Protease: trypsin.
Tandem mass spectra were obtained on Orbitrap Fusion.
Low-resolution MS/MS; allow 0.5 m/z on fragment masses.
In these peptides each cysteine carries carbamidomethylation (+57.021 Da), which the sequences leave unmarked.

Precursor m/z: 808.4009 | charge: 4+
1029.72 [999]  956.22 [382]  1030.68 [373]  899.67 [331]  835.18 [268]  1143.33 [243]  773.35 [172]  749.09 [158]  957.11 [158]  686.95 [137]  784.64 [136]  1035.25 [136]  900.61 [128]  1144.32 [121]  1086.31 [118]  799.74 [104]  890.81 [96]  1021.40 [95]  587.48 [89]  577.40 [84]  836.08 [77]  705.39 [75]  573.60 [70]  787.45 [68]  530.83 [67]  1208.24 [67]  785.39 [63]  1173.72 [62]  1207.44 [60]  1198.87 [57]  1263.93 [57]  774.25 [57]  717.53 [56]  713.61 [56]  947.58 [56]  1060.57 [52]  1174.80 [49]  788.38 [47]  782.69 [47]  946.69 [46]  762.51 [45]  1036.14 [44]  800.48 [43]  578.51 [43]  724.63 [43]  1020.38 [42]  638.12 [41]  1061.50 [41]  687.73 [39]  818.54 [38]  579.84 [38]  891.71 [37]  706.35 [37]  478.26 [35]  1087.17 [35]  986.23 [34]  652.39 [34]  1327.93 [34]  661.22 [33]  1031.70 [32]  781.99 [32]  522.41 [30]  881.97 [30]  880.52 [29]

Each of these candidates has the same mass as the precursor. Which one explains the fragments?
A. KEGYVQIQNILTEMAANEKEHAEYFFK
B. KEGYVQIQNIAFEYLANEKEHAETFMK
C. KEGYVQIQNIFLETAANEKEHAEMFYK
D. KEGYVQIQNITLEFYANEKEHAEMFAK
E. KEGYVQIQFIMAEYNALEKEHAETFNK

C fits best. Matched b and y ions by option: 20 for A, 22 for B, 31 for C, 23 for D and 14 for E.

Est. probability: 99%
Interpreted peaks:
478.26 → b4
577.40 → b5
578.51 → b5 iso1
587.48 → b10++
686.95 → y17+++
705.39 → b6
706.35 → b6 iso1
749.09 → y12++
773.35 → b13-NH3++ or b13-H2O++
781.99 → b13++
784.64 → y13++
800.48 → b7-H2O
818.54 → b7
835.18 → y14++
890.81 → y15-H2O++ or y15-NH3++
899.67 → y15++
956.22 → y16++
1029.72 → y17++
1035.25 → y26+++
1060.57 → b9
1061.50 → b9 iso1
1086.31 → y18++
1143.33 → y19++
1173.72 → b10
1174.80 → b10 iso1